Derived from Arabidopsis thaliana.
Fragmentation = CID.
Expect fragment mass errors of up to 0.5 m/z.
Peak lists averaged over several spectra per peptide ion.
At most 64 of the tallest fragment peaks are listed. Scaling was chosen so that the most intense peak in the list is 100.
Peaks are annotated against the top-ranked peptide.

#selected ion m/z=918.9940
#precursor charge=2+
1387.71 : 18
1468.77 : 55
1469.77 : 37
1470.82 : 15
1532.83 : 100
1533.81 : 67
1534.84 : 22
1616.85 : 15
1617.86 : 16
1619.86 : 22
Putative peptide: (+304.21)-SFQC(+57.02)ELVM(+15.99)AK(+304.21) (60%)